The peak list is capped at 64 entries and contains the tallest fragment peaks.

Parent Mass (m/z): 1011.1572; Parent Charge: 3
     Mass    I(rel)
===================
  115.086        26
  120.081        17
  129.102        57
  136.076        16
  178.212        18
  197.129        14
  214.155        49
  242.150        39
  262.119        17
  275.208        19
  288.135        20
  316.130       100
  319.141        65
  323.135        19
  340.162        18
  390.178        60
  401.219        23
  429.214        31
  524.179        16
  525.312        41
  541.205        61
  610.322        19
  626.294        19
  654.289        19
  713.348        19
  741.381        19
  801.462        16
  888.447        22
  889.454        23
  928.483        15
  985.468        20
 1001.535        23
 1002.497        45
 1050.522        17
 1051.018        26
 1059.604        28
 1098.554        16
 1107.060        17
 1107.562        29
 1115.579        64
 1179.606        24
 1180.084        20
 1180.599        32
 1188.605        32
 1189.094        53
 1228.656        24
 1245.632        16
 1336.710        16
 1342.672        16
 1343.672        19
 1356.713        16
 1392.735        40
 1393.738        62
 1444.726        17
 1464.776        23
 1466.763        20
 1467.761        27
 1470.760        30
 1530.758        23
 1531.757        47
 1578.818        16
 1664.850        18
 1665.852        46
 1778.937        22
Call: QNPW[Oxidation]IYLN[Deamidated]EEEKNQILNFSESYKK (confidence 85%) or QNPW[Oxidation]IYLNEEEKN[Deamidated]QILNFSESYKK (confidence 10%)
Molecular formula: C137H203N33O45; Calculated monoisotopic mass: 3030.4611 Da; Mass error: -3.7 ppm; Intensity explained: 35%; Precursor neutral mass: 3030.450 Da; Order not fixed by the main ion series: Q1-P3, N8-K12, S19-E20, S21-Y22
Ion assignments, assuming the first:
  120.081 immonium F
  129.102 y1-H2O
  136.076 immonium Y
  275.208 y2
  323.135 b3-NH3
  340.162 b3
  525.312 y4
  741.381 y6
  888.447 y7
  889.454 y7+i
  985.468 y8-NH3
  1002.497 y8
  1051.018 y17^2
  1098.554 y9-NH3
  1107.562 y18^2
  1115.579 y9
  1180.084 y19-H2O^2
  1180.599 b19-H2O^2
  1189.094 y19^2
  1228.656 y10
  1245.632 y20^2
  1356.713 y11
  1470.760 y12

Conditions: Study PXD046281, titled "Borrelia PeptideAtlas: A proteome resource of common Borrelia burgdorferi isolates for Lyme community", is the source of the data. The sample comes from Borreliella burgdorferi. Sample conditions: run type: fraction series; strain: B31-5A4; extract: total proteome, high pH reversed-phase fractionation; fraction: fraction 8.